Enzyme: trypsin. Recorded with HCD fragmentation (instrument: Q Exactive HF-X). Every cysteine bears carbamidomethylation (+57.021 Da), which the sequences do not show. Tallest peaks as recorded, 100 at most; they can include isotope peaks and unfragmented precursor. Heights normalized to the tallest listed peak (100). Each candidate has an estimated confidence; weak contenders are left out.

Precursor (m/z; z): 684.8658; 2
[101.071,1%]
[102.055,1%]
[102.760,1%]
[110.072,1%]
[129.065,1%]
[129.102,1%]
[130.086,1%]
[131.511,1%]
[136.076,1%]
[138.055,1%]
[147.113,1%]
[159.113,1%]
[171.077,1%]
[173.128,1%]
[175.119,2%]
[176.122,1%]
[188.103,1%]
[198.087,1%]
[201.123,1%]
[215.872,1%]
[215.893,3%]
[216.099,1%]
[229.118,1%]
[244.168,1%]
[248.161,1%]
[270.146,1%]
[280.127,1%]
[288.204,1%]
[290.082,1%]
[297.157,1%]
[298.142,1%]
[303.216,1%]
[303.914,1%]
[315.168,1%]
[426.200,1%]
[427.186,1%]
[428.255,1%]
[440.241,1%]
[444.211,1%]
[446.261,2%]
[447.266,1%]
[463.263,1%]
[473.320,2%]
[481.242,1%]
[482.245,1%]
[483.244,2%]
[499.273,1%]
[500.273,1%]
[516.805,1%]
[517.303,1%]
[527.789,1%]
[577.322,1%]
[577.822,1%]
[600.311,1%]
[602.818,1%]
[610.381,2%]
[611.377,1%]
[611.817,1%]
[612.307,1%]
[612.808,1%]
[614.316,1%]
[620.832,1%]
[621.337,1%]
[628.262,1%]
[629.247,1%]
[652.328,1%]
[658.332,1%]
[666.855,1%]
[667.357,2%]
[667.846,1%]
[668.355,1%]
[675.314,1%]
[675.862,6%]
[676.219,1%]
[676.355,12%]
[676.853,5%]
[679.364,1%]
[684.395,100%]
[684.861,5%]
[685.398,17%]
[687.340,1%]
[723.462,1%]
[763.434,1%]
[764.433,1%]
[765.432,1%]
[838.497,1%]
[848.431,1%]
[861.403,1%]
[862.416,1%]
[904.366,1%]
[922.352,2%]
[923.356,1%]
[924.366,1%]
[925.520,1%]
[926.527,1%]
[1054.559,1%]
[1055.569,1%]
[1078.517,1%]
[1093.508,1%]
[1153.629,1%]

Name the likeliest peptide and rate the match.
QSVESDIHGLRK
Conf.: 99%

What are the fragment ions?
a1 101.071, imm E 102.055, imm H 110.072, y1-H2O 129.102, y1-NH3 130.086, y1 147.113, a2 188.103, b2-H2O 198.087, internal VE-CO 201.123, b2 216.099, internal VE 229.118, b3-H2O 297.157, b3-NH3 298.142, y2 303.216, b3 315.168, b4-H2O 426.200, b4-NH3 427.186, b4 444.211, y8++ 463.263, y4 473.320, y9++ 527.789, y10++ 577.322, y10++ iso1 577.822, b11-H2O++ 602.818, y5 610.381, b11++ 611.817, y11++ 620.832, y11++ iso1 621.337, b6-H2O 628.262, b6-NH3 629.247, parent-H2O++ 675.862, parent-NH3++ 676.355, parent-NH3++ iso1 676.853, y6 723.462, y7 838.497, y8 925.520, y8 iso1 926.527, y9 1054.559, y9 iso1 1055.569, y10 1153.629

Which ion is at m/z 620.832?
Peak m/z 620.832 -> y11++: the last 11 residues (SVESDIHGLRK), charge 2+.

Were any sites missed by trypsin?
It contains 1, located after R11.

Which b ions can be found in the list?
b2, b3, b4 and b11.